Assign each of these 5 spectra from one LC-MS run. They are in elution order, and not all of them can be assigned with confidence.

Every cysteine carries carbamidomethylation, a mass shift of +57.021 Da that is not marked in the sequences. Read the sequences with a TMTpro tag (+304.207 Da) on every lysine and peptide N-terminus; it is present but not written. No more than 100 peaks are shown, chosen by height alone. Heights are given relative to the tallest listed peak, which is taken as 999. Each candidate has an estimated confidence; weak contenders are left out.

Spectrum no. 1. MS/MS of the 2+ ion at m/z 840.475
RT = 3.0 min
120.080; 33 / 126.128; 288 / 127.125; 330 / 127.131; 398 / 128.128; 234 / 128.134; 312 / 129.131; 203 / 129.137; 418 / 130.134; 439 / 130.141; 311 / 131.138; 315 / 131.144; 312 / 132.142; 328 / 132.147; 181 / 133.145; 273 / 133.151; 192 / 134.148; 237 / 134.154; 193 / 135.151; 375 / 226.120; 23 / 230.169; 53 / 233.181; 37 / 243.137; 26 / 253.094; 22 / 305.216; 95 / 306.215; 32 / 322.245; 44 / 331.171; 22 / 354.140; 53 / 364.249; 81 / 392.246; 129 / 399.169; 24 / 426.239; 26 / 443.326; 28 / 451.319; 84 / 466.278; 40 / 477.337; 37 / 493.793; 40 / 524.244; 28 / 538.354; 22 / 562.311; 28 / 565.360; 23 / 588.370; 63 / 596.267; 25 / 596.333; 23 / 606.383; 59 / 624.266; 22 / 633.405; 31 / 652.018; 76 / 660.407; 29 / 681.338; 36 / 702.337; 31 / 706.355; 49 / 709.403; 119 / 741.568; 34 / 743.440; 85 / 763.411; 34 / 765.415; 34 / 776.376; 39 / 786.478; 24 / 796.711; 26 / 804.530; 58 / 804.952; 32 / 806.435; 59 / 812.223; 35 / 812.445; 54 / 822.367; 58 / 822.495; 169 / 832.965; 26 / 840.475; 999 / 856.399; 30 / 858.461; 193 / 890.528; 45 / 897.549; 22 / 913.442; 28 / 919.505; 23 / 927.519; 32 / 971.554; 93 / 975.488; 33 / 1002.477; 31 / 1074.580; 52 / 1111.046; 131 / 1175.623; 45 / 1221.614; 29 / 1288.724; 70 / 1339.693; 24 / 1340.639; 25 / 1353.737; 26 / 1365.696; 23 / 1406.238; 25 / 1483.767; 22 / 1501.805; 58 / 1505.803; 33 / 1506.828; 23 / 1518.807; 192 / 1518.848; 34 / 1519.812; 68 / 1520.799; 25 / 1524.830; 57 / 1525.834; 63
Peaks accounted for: y1 +K (451.319), y3 +EE (709.403), y4 +I (822.495), y6 +HD (1074.580), y7 +T (1175.623), y8 +I (1288.724), b1 +S (392.246), b3 +IT (606.383), b4 +H (743.440), b5 +D (858.461), b6 +I (971.554), y5-H2O (919.505), b3-H2O (588.370), a1 (364.249), a2 (477.337), prec^2 (840.475), internal THD (354.140), intact tag (305.216), reporter (126.128), reporter (127.125), reporter (127.131), reporter (128.128), reporter (128.134), reporter (129.131), reporter (129.137), reporter (130.134), reporter (130.141), reporter (131.138), reporter (131.144), reporter (132.142), reporter (132.147), reporter (133.145), reporter (133.151), reporter (134.148), reporter (134.154), reporter (135.151)
Match: SITHDIEEK [99%]
Bonds covered: 7 of 8
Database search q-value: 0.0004
Precursor neutral mass: 1678.935 Da
Residues the ladder does not order: none

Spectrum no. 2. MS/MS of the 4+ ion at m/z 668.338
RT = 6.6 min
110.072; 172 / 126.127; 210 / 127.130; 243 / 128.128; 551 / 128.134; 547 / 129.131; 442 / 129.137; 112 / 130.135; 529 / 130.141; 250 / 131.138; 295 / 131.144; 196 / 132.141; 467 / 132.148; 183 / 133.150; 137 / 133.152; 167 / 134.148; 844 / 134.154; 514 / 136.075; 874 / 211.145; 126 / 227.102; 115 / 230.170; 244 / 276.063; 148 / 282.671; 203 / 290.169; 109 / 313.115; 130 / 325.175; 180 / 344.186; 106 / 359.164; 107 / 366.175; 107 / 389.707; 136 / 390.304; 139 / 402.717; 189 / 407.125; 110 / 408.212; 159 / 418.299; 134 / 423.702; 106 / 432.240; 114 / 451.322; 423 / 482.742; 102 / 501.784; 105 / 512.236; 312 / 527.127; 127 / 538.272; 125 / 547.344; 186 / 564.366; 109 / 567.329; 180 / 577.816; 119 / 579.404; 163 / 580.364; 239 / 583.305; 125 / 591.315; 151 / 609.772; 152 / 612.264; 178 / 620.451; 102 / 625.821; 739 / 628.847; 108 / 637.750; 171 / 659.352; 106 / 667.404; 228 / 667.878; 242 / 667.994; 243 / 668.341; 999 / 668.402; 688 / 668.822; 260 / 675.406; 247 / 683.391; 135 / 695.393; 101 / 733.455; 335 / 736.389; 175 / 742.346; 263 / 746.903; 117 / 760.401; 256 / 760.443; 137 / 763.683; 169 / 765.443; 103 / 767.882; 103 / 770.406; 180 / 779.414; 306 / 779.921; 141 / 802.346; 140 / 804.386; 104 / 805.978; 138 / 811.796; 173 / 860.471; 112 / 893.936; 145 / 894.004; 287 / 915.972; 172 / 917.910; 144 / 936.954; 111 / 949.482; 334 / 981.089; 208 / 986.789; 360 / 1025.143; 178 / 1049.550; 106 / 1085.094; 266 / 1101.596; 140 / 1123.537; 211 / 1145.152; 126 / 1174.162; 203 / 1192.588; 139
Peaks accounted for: y1 +K (451.322), y2 +E (580.364), y8^2 (625.821), y11^2 +PPL (779.414), b1 +I (418.299), b2 +E (547.344), b3 +Q (675.406), y11-H2O^2 (770.406), a1 (390.304), prec^4 (668.341), internal PPLPGE (591.315), Imm-H (110.072), Imm-Y (136.075), reporter (126.127), reporter (127.130), reporter (128.128), reporter (128.134), reporter (129.131), reporter (129.137), reporter (130.135), reporter (130.141), reporter (131.138), reporter (131.144), reporter (132.141), reporter (132.148), reporter (133.150), reporter (133.152), reporter (134.148), reporter (134.154), y11^2+i (779.921)
Match: IEQCDYPPLPGEHYSEK [99%]
Bonds covered: 7 of 16
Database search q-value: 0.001
Precursor neutral mass: 2669.323 Da
Residues the ladder does not order: C4-Y6, P7-L9, P10-S15

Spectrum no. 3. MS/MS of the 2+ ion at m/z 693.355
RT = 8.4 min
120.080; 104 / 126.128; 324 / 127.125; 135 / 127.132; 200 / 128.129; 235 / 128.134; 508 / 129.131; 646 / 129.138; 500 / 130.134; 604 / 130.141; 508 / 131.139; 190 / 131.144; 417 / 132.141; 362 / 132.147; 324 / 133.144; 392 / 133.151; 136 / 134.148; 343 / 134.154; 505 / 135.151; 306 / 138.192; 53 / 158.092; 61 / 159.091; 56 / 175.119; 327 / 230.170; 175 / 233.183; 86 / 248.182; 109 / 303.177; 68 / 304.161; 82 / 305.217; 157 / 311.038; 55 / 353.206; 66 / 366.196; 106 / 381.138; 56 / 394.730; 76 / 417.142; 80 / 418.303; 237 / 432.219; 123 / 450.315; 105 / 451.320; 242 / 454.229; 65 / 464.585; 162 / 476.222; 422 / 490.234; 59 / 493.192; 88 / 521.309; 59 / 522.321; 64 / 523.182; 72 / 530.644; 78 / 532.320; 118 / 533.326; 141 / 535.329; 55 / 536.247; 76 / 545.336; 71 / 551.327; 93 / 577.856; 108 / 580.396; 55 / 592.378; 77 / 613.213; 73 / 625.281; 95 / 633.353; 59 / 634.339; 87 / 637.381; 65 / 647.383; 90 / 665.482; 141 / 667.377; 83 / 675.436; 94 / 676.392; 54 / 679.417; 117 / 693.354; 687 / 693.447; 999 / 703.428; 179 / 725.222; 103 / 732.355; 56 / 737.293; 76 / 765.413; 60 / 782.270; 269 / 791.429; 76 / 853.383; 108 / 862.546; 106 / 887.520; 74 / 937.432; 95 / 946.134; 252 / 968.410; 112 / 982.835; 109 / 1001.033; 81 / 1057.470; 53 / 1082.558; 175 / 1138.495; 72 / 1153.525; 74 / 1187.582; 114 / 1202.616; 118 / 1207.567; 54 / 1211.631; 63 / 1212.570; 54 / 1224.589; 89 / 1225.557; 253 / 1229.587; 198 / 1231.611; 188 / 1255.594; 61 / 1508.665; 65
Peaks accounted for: y1 +R (175.119), y3 +WD (476.222), y6 +VYD (853.383), y7 +D (968.410), b1 +I (418.303), b2 +D (533.326), y1-NH3 (158.092), y5-NH3 (737.293), prec^2 (693.354), Imm-W (159.091), intact tag (305.217), reporter (126.128), reporter (127.125), reporter (127.132), reporter (128.129), reporter (128.134), reporter (129.131), reporter (129.138), reporter (130.134), reporter (130.141), reporter (131.139), reporter (131.144), reporter (132.141), reporter (132.147), reporter (133.144), reporter (133.151), reporter (134.148), reporter (134.154), reporter (135.151)
Match: IDVYDWDR [55%]
Precursor neutral mass: 1384.695 Da

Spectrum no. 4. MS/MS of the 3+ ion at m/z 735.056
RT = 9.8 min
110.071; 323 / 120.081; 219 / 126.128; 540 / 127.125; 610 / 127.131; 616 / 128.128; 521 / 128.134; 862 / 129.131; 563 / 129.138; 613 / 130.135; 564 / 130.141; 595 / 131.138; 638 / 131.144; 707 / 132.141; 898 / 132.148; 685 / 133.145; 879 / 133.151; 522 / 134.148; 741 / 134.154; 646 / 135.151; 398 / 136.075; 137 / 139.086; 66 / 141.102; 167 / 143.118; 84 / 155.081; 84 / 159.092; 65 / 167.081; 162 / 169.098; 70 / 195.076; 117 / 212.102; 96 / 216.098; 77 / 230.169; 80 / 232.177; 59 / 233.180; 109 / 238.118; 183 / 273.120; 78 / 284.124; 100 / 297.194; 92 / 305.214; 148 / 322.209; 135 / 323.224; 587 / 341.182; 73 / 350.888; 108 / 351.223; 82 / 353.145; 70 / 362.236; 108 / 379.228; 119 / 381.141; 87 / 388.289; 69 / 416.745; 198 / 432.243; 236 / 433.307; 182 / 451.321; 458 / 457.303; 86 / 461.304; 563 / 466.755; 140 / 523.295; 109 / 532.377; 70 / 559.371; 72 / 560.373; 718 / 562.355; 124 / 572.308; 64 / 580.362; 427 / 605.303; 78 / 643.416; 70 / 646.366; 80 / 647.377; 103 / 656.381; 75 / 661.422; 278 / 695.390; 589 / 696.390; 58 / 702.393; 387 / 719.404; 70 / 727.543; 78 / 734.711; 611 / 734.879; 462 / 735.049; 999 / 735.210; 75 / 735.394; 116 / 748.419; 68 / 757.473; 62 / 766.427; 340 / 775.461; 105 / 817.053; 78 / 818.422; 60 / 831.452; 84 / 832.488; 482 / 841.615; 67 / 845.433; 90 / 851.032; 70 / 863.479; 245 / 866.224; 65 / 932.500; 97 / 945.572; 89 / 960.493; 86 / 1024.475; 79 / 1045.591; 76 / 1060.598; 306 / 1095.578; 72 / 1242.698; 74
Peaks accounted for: y1 +K (451.321), y2 +E (580.362), y3 +D (695.390), y4 +A (766.427), y5 +P (863.479), y5^2 (432.243), b1 +G (362.236), b2 +V (461.304), b3 +V (560.373), b4 +T (661.422), b5 +N (775.461), b6 +G (832.488), b7 +L (945.572), b8 +D (1060.598), y2-H2O (562.355), y4-H2O (748.419), y6-H3PO4 (932.500), y6-H3PO4^2 (466.755), y7-H3PO4 (1045.591), y7-H3PO4^2 (523.295), b4-H2O (643.416), b10-H3PO4 (1242.698), a2 (433.307), a3 (532.377), prec-H3PO4^3 (702.393), internal PA-CO (141.102), internal PA (169.098), internal TN (216.098), internal TNG (273.120), internal PAD (284.124), intact tag (305.214), reporter (126.128), reporter (127.125), reporter (127.131), reporter (128.128), reporter (128.134), reporter (129.131), reporter (129.138), reporter (130.135), reporter (130.141), reporter (131.138), reporter (131.144), reporter (132.141), reporter (132.148), reporter (133.145), reporter (133.151), reporter (134.148), reporter (134.154), reporter (135.151), y3+i (696.390)
Match: GVVTNGLDLS(ph)PADEK [99%]
Bonds covered: 13 of 14
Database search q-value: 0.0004
Precursor neutral mass: 2202.146 Da
Residues the ladder does not order: L9-S10

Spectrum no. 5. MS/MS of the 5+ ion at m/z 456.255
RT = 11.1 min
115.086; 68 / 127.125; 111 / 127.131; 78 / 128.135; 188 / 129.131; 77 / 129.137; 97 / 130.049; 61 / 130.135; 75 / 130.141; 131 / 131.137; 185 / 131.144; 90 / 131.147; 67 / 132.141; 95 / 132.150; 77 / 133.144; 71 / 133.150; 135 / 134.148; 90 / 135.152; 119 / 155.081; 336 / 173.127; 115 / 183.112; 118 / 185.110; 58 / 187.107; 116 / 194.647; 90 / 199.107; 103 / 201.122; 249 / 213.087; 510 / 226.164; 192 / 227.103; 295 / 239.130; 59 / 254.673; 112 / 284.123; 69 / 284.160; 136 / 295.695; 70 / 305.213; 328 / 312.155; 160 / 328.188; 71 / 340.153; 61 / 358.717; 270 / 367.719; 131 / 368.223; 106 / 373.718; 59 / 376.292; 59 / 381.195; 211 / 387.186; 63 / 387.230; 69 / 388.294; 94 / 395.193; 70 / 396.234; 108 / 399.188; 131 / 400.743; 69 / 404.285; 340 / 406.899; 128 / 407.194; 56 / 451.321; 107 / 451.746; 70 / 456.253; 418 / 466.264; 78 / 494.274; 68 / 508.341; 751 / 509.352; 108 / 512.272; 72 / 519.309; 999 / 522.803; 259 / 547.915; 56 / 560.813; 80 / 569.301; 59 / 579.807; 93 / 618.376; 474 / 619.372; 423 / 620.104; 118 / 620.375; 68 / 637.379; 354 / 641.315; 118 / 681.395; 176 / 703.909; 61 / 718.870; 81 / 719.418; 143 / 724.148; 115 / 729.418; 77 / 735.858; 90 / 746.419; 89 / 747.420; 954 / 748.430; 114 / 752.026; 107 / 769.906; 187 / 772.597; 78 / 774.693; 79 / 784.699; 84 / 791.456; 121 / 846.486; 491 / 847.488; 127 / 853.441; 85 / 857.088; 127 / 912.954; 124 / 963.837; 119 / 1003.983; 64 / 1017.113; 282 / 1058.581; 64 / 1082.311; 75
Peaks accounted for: y1 +K (451.321), y1^2 (226.164), y2 +G (508.341), y2^2 (254.673), y3 +E (637.379), y4^2 +P (367.719), y5 +G (791.456), y5^2 (396.234), y8^2 +SLE (560.813), b1 +V (404.285), b2 +D (519.309), b3 +V (618.376), b4 +E (747.420), b5 +V (846.486), b7 +PD (1058.581), y3-H2O (619.372), y4-H2O^2 (358.717), y5-H2O^2 (387.230), y6-H2O^2 (451.746), b4-H2O (729.418), a1 (376.292), prec^5 (456.253), internal GP (155.081), internal SL-CO (173.127), internal SL-H2O (183.112), internal VS (187.107), internal PE-CO (199.107), internal SL (201.122), internal PD (213.087), internal PE (227.103), internal EGP (284.123), internal VPD (312.155), internal VEV (328.188), internal SLEG (387.186), internal PDVS (399.188), internal PDVSL (512.272), internal PDVSLE (641.315), intact tag (305.213), reporter (127.125), reporter (127.131), reporter (128.135), reporter (129.131), reporter (129.137), reporter (130.135), reporter (130.141), reporter (131.137), reporter (131.144), reporter (131.147), reporter (132.141), reporter (132.150), reporter (133.144), reporter (133.150), reporter (134.148), reporter (135.152), y4^2+i (368.223), y3-H2O+i (620.375), b5+i (847.488)
Match: VDVEVPDVSLEGPEGK [99%]
Bonds covered: 12 of 15
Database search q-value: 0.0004
Precursor neutral mass: 2276.239 Da
Residues the ladder does not order: P6-D7, S9-E11

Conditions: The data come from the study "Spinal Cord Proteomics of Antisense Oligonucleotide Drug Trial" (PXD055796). Source organism: Homo sapiens. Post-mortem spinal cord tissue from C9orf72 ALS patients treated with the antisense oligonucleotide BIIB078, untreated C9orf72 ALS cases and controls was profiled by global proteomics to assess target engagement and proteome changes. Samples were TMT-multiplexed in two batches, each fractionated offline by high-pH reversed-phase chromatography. Recorded for this sample: run type: fraction series; material: spinal cord tissue; extract: high-pH reversed-phase peptide fraction; fraction: 60. Digested with trypsin. Spectra from Orbitrap Astral, fragmentation method HCD.